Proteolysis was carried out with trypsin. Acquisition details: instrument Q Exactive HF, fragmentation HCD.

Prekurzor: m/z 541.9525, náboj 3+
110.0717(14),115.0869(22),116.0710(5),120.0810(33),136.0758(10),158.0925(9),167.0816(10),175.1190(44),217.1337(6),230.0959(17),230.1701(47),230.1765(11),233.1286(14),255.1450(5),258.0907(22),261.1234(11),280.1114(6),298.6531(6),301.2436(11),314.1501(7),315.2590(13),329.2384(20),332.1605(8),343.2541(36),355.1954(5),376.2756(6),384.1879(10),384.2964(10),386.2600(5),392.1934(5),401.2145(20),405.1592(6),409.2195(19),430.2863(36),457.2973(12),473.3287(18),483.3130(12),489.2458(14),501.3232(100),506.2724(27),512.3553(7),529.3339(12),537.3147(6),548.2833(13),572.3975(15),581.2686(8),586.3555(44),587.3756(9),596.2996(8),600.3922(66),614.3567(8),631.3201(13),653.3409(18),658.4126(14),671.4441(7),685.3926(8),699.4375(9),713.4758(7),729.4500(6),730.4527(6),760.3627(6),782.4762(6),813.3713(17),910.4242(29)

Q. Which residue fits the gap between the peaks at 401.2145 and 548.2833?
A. For a gap of 147.0688, the match is phenylalanine (F), with residue mass 147.0684.

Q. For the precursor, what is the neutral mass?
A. Take the m/z, subtract 1.00728, multiply what remains by 3, and you get 1622.836 Da.

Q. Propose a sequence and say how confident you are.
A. [+229.1629]-LWGLTEM[+15.9949]FPER
Confidence: confident
Other contenders: none found

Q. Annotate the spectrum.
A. 120.0810 is imm. F, 158.0925 is y1-17, 175.1190 is y1, 230.1701 is cleaved tag, 315.2590 is a1, 343.2541 is b1, 384.1879 is y3-17, 401.2145 is y3, 529.3339 is b2, 548.2833 is y4, 586.3555 is b3, 631.3201 is y5-64, 671.4441 is a4, 699.4375 is b4, 760.3627 is y6-64, 782.4762 is b5-18
Probably mixed in: [+229.1629]-VTAVIPC[+57.0215]FPYAR (3+), giving 409.2195 is y3, 430.2863 is b2, 501.3232 is b3, 506.2724 is y4, 600.3922 is b4, 653.3409 is y5, 713.4758 is b5, 813.3713 is y6, 910.4242 is y7